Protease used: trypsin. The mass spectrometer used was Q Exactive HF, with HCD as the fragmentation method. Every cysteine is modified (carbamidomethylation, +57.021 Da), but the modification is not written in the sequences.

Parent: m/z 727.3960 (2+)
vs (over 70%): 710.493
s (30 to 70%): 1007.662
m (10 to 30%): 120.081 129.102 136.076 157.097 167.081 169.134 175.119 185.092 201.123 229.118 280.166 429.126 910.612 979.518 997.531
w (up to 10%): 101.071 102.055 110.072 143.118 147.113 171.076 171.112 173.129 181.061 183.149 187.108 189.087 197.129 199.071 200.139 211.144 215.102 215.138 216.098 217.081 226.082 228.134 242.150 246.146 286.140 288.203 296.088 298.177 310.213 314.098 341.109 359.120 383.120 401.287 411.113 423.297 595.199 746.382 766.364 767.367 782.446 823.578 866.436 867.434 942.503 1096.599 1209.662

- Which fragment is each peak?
  175.119 -> y1; 288.203 -> y2; 401.287 -> y3; 710.493 -> y6; 823.578 -> y7; 910.612 -> y8; 1007.662 -> y9; 217.081 -> b2; 199.071 -> b2-H2O; 314.098 -> b3-H2O; 429.126 -> b4-H2O; 102.055 -> a1; 189.087 -> a2; 280.166 -> internal PSI-H2O; 298.177 -> internal PSI; 310.213 -> internal PLV; 423.297 -> internal IPLV

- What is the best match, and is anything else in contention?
  ESDDPSIPLVIIR, 99%

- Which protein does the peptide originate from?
  Ribonucleases P/MRP protein subunit POP1 (POP1, P41812), residues 537 to 549.

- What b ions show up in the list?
  b2.

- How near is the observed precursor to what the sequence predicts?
  A theoretical m/z of 727.3985 puts the error at -3.4 ppm.